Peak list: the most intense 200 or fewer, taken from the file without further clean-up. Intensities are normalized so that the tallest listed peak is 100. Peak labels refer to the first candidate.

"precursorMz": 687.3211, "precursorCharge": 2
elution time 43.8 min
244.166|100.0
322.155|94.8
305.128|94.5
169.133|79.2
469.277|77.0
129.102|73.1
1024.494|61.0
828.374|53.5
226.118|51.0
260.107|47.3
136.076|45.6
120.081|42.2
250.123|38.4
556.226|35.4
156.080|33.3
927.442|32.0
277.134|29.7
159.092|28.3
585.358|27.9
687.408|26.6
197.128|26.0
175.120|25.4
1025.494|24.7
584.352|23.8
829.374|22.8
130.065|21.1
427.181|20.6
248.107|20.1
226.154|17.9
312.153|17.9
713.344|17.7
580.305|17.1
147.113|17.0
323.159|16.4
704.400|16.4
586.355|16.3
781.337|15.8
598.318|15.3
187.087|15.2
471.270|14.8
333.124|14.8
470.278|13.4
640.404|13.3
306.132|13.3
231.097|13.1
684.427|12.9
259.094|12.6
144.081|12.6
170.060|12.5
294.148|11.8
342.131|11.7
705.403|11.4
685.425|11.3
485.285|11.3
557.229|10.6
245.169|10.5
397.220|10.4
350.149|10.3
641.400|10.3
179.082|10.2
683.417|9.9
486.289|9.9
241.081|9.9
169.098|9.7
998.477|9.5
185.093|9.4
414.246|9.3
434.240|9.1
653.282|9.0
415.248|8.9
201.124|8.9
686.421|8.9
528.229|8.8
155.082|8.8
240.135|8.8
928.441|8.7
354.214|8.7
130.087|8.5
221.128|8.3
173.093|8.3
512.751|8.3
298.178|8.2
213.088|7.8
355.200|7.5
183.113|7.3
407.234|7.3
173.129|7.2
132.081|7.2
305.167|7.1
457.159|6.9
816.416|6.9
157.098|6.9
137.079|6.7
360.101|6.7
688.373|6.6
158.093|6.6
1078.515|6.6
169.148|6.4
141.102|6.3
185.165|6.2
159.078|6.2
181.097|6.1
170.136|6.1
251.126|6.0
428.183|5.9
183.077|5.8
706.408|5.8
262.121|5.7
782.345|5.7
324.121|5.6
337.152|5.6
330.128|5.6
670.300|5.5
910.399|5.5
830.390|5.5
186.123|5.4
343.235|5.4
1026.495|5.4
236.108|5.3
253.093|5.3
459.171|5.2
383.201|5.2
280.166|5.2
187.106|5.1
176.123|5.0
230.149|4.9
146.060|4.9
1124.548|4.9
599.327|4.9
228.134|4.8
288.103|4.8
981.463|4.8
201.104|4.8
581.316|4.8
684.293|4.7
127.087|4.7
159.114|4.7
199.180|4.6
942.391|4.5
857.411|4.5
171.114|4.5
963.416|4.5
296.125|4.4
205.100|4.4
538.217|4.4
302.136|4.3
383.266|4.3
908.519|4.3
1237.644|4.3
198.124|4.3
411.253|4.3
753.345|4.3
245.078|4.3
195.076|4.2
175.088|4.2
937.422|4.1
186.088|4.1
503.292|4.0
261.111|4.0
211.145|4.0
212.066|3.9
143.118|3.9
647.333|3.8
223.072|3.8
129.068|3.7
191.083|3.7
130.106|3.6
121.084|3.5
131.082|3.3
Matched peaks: 129.10 y1-H2O, 130.09 y1-NH3, 130.11 y1-H2O M+1, 136.08 imm Y, 137.08 imm Y M+1, 147.11 y1, 159.09 imm W, 226.15 y2-H2O, 244.17 y2, 245.17 y2 M+1, 312.15 int(PVD), 322.16 a2, 323.16 a2 M+1, 324.12 int(DEP-H2O), 330.13 int(VDD), 342.13 int(DEP), 350.15 b2, 354.21 y3-H2O, 355.20 y3-NH3, 360.10 int(DDE), 427.18 int(PVDD), 428.18 int(PVDD) M+1, 457.16 int(DDEP), 459.17 int(VDDE), 469.28 y4, 470.28 y4 M+1, 512.75 y9++, 556.23 int(PVDDE), 557.23 int(PVDDE) M+1, 580.31 y5-H2O, 598.32 y5, 599.33 y5 M+1, 653.28 int(PVDDEP), 713.34 y6, 828.37 y7, 829.37 y7 M+1, 927.44 y8, 928.44 y8 M+1, 1024.49 y9, 1025.49 y9 M+1, 1026.50 y9 M+2
Proposed peptide: WYPVDDEPQPK
Confidence in the match: very strong
Mods: none
Chemical formula: C64H88N14O20
Precursor error: -1.7 ppm
Share of listed intensity explained: 41%
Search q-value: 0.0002
Neutral mass: 1372.628 Da
Order not fixed by the main ion series: W1-Y2, P8-Q9

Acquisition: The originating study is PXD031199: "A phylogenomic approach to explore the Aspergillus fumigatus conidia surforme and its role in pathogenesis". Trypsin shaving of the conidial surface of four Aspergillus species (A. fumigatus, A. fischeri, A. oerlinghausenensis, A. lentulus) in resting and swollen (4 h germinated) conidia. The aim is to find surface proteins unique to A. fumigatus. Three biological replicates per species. Conditions of this sample: material: conidial surface peptides (trypsin shaving); medium: potato dextrose agar. Protein digestion was performed with trypsin. Acquired on Q Exactive HF.